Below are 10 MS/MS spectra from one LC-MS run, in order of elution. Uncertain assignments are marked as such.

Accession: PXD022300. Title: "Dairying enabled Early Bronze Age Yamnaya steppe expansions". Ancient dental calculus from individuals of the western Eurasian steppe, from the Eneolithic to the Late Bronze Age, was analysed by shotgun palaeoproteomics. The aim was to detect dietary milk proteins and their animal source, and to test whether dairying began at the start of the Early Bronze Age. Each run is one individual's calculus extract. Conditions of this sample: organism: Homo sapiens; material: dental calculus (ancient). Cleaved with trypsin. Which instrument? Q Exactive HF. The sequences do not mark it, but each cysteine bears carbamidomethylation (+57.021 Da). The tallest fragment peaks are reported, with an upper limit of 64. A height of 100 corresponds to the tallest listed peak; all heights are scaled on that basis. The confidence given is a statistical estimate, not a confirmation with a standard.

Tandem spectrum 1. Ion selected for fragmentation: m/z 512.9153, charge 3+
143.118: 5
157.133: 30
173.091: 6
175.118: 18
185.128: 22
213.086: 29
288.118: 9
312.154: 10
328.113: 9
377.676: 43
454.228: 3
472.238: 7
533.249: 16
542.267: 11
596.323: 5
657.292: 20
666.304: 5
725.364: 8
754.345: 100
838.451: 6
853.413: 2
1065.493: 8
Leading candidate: LATADPDVPN(deam)ETHR
Confidence in the match: 98%
Other candidates: none
Chemical formula: C64H101N19O25; Residues the ladder does not order: L1-A2, T3-D5, P6-D7, E11-H13
Fragment annotation:
143.118: 5 <?>
157.133: 30 <a2>
173.091: 6 <int(AT)>
175.118: 18 <y1>
185.128: 22 <b2>
213.086: 29 <int(DP)>
288.118: 9 <int(TAD)>
312.154: 10 <int(PDV)>
328.113: 9 <int(DPD)>
377.676: 43 <y6^2>
454.228: 3 <b5-18>
472.238: 7 <b5>
533.249: 16 <y9^2>
542.267: 11 <y4>
596.323: 5 <?>
657.292: 20 <y5>
666.304: 5 <b7-18>
725.364: 8 <?>
754.345: 100 <y6>
838.451: 6 <?>
853.413: 2 <y7>
1065.493: 8 <y9>

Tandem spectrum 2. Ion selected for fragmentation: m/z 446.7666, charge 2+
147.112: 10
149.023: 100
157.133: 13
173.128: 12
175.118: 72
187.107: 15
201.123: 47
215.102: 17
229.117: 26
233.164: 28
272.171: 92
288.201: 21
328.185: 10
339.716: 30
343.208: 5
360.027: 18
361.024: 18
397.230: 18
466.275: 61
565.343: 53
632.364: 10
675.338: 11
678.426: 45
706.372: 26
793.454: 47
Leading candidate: VN(deam)LKVYR
Confidence in the match: 95%
Other candidates: none
Chemical formula: C41H69N11O11; Residues the ladder does not order: K4-Y6
Fragment annotation:
147.112: 10 <?>
149.023: 100 <?>
157.133: 13 <?>
173.128: 12 <?>
175.118: 72 <y1>
187.107: 15 <a2>
201.123: 47 <?>
215.102: 17 <b2>
229.117: 26 <?>
233.164: 28 <?>
272.171: 92 <?>
288.201: 21 <?>
328.185: 10 <b3>
339.716: 30 <y5^2>
343.208: 5 <?>
360.027: 18 <?>
361.024: 18 <?>
397.230: 18 <y6^2>
466.275: 61 <?>
565.343: 53 <y4>
632.364: 10 <?>
675.338: 11 <?>
678.426: 45 <y5>
706.372: 26 <?>
793.454: 47 <y6>

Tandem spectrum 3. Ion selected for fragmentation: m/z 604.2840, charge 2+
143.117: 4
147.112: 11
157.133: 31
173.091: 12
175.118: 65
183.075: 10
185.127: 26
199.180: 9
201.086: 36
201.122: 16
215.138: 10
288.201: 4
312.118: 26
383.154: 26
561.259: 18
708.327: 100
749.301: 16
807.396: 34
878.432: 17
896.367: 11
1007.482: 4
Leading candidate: EAEAVFEQQ(deam)R
Confidence in the match: 60%
Other candidates: EAEAVFEQ(deam)QR [35%]
Fragment annotation under the best match:
143.117: 4 <?>
147.112: 11 <?>
157.133: 31 <?>
173.091: 12 <a2>
175.118: 65 <y1>
183.075: 10 <b2-18>
185.127: 26 <?>
199.180: 9 <?>
201.086: 36 <b2>
201.122: 16 <?>
215.138: 10 <?>
288.201: 4 <?>
312.118: 26 <b3-18>
383.154: 26 <b4-18>
561.259: 18 <y4>
708.327: 100 <y5>
749.301: 16 <?>
807.396: 34 <y6>
878.432: 17 <y7>
896.367: 11 <?>
1007.482: 4 <y8>

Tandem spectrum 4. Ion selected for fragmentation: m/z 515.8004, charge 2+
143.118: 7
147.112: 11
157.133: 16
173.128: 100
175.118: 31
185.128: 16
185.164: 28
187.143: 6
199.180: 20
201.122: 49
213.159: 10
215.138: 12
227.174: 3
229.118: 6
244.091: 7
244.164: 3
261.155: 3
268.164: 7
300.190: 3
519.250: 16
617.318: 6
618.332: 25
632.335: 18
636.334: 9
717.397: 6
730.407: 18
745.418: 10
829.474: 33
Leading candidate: SIVLQDINK at M+1
Confidence in the match: 99%
Other candidates: none
Chemical formula: C45H80N12O15; Residues the ladder does not order: S1-I2, Q5-I7
Fragment annotation:
143.118: 7 <?>
147.112: 11 <y1>
157.133: 16 <?>
173.128: 100 <a2>
175.118: 31 <?>
185.128: 16 <?>
185.164: 28 <int(IV-28)>
187.143: 6 <?>
199.180: 20 <?>
201.122: 49 <b2>
213.159: 10 <int(IV)>
215.138: 12 <?>
227.174: 3 <?>
229.118: 6 <int(DI)>
244.091: 7 <int(QD)>
244.164: 3 <?>
261.155: 3 <y2>
268.164: 7 <?>
300.190: 3 <b3>
519.250: 16 <?>
617.318: 6 <y5>
618.332: 25 <?>
632.335: 18 <?>
636.334: 9 <?>
717.397: 6 <?>
730.407: 18 <y6>
745.418: 10 <?>
829.474: 33 <y7>

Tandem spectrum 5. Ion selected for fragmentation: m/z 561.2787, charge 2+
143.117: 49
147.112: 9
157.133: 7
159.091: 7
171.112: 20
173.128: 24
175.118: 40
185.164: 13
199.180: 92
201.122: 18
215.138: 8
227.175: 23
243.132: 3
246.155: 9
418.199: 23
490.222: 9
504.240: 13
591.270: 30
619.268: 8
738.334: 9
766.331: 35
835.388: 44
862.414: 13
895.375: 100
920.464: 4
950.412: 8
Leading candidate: LIEFN(deam)EEAR
Confidence in the match: 99%
Other candidates: none
Chemical formula: C49H76N12O18; Residues the ladder does not order: none
Fragment annotation:
143.117: 49 <?>
147.112: 9 <?>
157.133: 7 <?>
159.091: 7 <?>
171.112: 20 <?>
173.128: 24 <?>
175.118: 40 <y1>
185.164: 13 <?>
199.180: 92 <a2>
201.122: 18 <?>
215.138: 8 <int(IE-28)>
227.175: 23 <b2>
243.132: 3 <int(IE)>
246.155: 9 <y2>
418.199: 23 <?>
490.222: 9 <?>
504.240: 13 <y4>
591.270: 30 <?>
619.268: 8 <y5>
738.334: 9 <?>
766.331: 35 <y6>
835.388: 44 <?>
862.414: 13 <?>
895.375: 100 <y7>
920.464: 4 <?>
950.412: 8 <?>

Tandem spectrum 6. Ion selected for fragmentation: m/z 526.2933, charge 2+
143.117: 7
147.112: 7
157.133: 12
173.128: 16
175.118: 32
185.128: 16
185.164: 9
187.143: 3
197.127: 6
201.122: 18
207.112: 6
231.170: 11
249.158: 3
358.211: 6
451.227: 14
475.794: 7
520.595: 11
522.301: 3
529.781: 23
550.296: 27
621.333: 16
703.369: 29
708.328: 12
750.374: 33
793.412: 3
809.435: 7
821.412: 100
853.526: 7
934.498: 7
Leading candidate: LAQ(deam)HVAEALV
Confidence in the match: 98%
Other candidates: none
Chemical formula: C47H78N12O15; Residues the ladder does not order: L1-A2, Q3-H4
Fragment annotation:
143.117: 7 <?>
147.112: 7 <?>
157.133: 12 <a2>
173.128: 16 <?>
175.118: 32 <?>
185.128: 16 <b2>
185.164: 9 <?>
187.143: 3 <?>
197.127: 6 <?>
201.122: 18 <?>
207.112: 6 <?>
231.170: 11 <y2>
249.158: 3 <?>
358.211: 6 <?>
451.227: 14 <b4>
475.794: 7 <?>
520.595: 11 <?>
522.301: 3 <a5>
529.781: 23 <?>
550.296: 27 <b5>
621.333: 16 <b6>
703.369: 29 <?>
708.328: 12 <?>
750.374: 33 <b7>
793.412: 3 <a8>
809.435: 7 <?>
821.412: 100 <b8>
853.526: 7 <?>
934.498: 7 <b9>

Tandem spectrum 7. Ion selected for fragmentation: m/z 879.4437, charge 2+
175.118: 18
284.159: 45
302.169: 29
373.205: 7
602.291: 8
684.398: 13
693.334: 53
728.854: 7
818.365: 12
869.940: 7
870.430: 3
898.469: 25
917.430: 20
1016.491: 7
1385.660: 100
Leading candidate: TSLAPGSQVVTDYYTR
Confidence in the match: 90%
Other candidates: none
Chemical formula: C77H120N20O27; Residues the ladder does not order: T1-L3, P5-Q8, T11-D12, Y13-T15
Fragment annotation:
175.118: 18 <y1>
284.159: 45 <b3-18>
302.169: 29 <b3>
373.205: 7 <b4>
602.291: 8 <y4>
684.398: 13 <?>
693.334: 53 <y12^2>
728.854: 7 <y13^2>
818.365: 12 <y6>
869.940: 7 <?>
870.430: 3 <precursor-18^2>
898.469: 25 <?>
917.430: 20 <y7>
1016.491: 7 <y8>
1385.660: 100 <y12>

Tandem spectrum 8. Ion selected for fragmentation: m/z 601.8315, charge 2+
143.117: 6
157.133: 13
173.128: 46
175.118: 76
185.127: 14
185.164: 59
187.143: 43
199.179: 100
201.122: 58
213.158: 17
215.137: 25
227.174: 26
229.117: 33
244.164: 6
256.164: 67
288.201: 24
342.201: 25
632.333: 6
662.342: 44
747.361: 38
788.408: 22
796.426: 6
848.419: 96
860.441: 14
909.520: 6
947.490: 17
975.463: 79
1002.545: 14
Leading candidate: LIDIDIESAGR at M+1
Confidence in the match: 90%
Other candidates: none
Chemical formula: C51H88N14O19; Residues the ladder does not order: I6-G10
Fragment annotation:
143.117: 6 <?>
157.133: 13 <?>
173.128: 46 <?>
175.118: 76 <y1>
185.127: 14 <?>
185.164: 59 <?>
187.143: 43 <?>
199.179: 100 <a2>
201.122: 58 <?>
213.158: 17 <?>
215.137: 25 <?>
227.174: 26 <b2>
229.117: 33 <?>
244.164: 6 <?>
256.164: 67 <?>
288.201: 24 <?>
342.201: 25 <b3>
632.333: 6 <y6>
662.342: 44 <?>
747.361: 38 <y7>
788.408: 22 <?>
796.426: 6 <?>
848.419: 96 <?>
860.441: 14 <y8>
909.520: 6 <?>
947.490: 17 <?>
975.463: 79 <y9>
1002.545: 14 <?>

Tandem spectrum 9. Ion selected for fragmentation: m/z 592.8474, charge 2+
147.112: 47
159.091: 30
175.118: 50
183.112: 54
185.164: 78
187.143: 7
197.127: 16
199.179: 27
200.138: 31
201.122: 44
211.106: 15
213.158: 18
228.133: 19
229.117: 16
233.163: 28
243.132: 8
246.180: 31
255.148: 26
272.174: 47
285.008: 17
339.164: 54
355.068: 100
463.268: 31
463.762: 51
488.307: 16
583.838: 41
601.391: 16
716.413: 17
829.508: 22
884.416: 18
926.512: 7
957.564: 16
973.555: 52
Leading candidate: QVQLN(deam)ILEVK
Confidence in the match: 95%
Other candidates: none
Chemical formula: C53H93N13O17; Residues the ladder does not order: Q1-V2, L7-E8
Fragment annotation:
147.112: 47 <y1>
159.091: 30 <?>
175.118: 50 <?>
183.112: 54 <?>
185.164: 78 <?>
187.143: 7 <?>
197.127: 16 <?>
199.179: 27 <?>
200.138: 31 <a2>
201.122: 44 <?>
211.106: 15 <b2-17>
213.158: 18 <?>
228.133: 19 <b2>
229.117: 16 <?>
233.163: 28 <?>
243.132: 8 <?>
246.180: 31 <y2>
255.148: 26 <?>
272.174: 47 <?>
285.008: 17 <?>
339.164: 54 <b3-17>
355.068: 100 <?>
463.268: 31 <?>
463.762: 51 <?>
488.307: 16 <y4>
583.838: 41 <precursor-18^2>
601.391: 16 <y5>
716.413: 17 <y6>
829.508: 22 <y7>
884.416: 18 <?>
926.512: 7 <?>
957.564: 16 <y8>
973.555: 52 <?>

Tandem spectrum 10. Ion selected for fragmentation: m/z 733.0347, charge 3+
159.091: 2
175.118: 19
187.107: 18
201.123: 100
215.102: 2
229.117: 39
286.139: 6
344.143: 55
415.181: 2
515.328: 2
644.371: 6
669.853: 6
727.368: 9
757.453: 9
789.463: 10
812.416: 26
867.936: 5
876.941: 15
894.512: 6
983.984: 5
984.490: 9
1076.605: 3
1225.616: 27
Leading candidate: DIDVEGLDISDEHLEQVLR at M+2
Confidence in the match: 99%
Other candidates: none
Chemical formula: C93H151N25O36; Residues the ladder does not order: D1-I2, G6-L7, S10-E12, Q16-L18
Fragment annotation:
159.091: 2 <?>
175.118: 19 <y1>
187.107: 18 <int(DV-28)>
201.123: 100 <a2>
215.102: 2 <int(DV)>
229.117: 39 <b2>
286.139: 6 <int(VEG)>
344.143: 55 <b3>
415.181: 2 <int(EGLD)>
515.328: 2 <y4>
644.371: 6 <y5>
669.853: 6 <y11^2>
727.368: 9 <y12^2>
757.453: 9 <y6>
789.463: 10 <?>
812.416: 26 <y14^2>
867.936: 5 <y15-18^2>
876.941: 15 <y15^2>
894.512: 6 <y7>
983.984: 5 <y17^2>
984.490: 9 <y17^2 M+1>
1076.605: 3 <?>
1225.616: 27 <y10>